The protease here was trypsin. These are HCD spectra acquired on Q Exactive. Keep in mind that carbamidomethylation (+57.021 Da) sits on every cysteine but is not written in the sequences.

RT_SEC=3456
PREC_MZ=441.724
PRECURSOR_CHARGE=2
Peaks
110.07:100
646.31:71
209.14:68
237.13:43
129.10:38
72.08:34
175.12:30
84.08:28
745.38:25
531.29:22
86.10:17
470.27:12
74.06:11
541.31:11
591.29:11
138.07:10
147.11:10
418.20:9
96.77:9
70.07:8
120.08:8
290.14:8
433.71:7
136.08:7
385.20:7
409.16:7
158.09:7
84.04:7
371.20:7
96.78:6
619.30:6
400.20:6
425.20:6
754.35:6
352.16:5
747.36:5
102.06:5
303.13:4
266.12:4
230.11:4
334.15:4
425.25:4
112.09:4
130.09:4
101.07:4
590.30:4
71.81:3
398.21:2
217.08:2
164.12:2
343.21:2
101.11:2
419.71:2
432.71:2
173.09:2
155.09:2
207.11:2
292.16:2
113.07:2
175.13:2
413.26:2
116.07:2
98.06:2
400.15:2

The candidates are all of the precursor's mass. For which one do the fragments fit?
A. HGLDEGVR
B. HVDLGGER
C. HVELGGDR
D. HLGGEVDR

Pick B, HVDLGGER. Matching b and y ions: 2 for A, 8 for B, 5 for C and 3 for D.

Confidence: 0.99
Fragment annotation: imm V 72.08 | imm E-H2O 84.04 | imm L/I 86.10 | imm E 102.06 | imm H 110.07 | imm R-NH3 112.09 | y(1)-NH3 158.09 | y(1) 175.12 | a(2) 209.14 | b(2) 237.13 | b(6)^2 290.14 | b(3)-H2O 334.15 | b(3) 352.16 | y(4) 418.20 | y(5) 531.29 | y(6) 646.31 | y(7) 745.38